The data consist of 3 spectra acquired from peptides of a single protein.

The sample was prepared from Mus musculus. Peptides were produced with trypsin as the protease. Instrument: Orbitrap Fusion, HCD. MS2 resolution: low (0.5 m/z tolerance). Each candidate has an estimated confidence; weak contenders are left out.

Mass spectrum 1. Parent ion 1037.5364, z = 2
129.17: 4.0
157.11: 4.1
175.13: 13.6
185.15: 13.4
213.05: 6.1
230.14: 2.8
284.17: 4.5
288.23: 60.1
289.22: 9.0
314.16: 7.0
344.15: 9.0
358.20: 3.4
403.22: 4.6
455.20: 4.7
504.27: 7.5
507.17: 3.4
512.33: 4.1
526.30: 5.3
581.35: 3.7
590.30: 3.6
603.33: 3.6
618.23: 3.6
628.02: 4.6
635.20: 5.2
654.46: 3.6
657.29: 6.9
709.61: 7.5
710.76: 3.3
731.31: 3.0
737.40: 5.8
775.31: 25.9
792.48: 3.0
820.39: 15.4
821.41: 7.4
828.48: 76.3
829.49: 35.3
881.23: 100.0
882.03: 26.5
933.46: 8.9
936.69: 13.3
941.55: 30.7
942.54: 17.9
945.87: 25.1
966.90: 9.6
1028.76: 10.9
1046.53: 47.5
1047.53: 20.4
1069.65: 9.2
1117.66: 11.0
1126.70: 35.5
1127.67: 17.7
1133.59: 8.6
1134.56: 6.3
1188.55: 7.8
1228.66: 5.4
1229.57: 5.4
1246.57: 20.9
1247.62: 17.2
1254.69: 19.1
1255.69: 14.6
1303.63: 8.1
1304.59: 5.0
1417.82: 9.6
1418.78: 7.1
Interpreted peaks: y1 175.13, y2 288.23, y3 403.22, y4 504.27, y5 603.33, y6 731.31, y7 828.48, y8 941.55, y9 1069.65, y10 1126.70, y11 1254.69, y11++ 628.02, y12 1417.82, y12++ 709.61, y13++ 775.31, y15++ 881.23, y16++ 945.87, b2 185.15, b3 314.16, b5 526.30, b6 657.29, b7 820.39, b10 1133.59, b11 1246.57, y16-H2O++ 936.69, b11-H2O 1228.66, a7 792.48, parent-H2O++ 1028.76, b7 iso1 821.41, y7 iso1 829.49, y8 iso1 942.54, y10 iso1 1127.67, b10 iso1 1134.56, b11 iso1 1247.62, y11 iso1 1255.69, y12 iso1 1418.78
Shortlist:
- LAEPDMYQGKLPQVTDIR	99%

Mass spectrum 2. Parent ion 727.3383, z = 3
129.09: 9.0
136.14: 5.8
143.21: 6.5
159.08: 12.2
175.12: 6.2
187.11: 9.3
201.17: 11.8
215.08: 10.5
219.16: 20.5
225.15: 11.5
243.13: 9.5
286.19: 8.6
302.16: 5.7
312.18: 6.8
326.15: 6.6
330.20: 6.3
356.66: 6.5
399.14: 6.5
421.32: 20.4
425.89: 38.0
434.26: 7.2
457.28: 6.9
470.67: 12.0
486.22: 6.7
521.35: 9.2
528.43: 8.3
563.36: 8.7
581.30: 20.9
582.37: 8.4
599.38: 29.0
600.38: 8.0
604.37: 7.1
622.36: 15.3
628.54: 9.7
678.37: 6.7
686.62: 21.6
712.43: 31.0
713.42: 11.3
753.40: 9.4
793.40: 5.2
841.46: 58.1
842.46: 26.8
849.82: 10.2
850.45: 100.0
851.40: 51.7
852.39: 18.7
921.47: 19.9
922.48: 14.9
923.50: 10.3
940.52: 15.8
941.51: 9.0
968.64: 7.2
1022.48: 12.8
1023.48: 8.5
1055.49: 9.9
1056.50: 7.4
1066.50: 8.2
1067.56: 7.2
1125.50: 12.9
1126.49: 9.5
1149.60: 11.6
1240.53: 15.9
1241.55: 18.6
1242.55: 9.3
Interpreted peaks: y3 434.26, y4 521.35, y5 622.36, y6 753.40, y7 850.45, y7++ 425.89, y8 921.47, y9 1022.48, y10 1125.50, y10++ 563.36, y11 1240.53, b2 225.15, b3 312.18, b4 399.14, b5 486.22, b6 599.38, b7 712.43, b7++ 356.66, b8 841.46, b8++ 421.32, b9 940.52, b10 1055.49, b10++ 528.43, y1-H2O 129.09, y5-H2O 604.37, b6-H2O 581.30, b12-H2O 1241.55, imm(W) 159.08, b6-H2O iso1 582.37, b6 iso1 600.38, b7 iso1 713.42, b8 iso1 842.46, y7 iso1 851.40, b9 iso1 941.51, y9 iso1 1023.48, b10 iso1 1056.50, y10 iso1 1126.49, b12-H2O iso1 1242.55
Shortlist:
- SHSSSILEVDCTAPMTSWTK	99%

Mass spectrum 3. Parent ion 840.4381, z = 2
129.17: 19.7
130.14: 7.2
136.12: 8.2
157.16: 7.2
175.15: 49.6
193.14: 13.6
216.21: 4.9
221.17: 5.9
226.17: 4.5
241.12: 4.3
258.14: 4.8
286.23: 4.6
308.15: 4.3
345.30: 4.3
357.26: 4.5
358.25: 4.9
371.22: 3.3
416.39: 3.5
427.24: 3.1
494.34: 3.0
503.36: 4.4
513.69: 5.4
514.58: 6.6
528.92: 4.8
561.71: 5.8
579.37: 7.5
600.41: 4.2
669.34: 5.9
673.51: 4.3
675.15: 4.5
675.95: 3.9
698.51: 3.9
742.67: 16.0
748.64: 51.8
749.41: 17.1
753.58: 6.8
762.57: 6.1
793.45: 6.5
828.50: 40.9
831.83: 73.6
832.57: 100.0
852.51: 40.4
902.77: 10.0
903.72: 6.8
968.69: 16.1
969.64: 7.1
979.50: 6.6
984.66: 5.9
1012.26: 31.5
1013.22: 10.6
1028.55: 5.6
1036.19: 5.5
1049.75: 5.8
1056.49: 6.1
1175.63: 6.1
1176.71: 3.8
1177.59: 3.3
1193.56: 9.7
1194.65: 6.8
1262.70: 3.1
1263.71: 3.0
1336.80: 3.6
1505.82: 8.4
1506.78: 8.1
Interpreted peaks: y1 175.15, y7 852.51, y13++ 762.57, b2 286.23, b5 600.41, b7 828.50, b9 1028.55, b10 1175.63, b11 1262.70, b13 1505.82, y1-H2O 157.16, a1 129.17, a2 258.14, a3 345.30, parent-H2O++ 831.83, b11 iso1 1263.71
Shortlist:
- RESLNIDSIFSKDR	99%

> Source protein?
Ubiquitin carboxyl-terminal hydrolase 54 (Usp54, Q8BL06).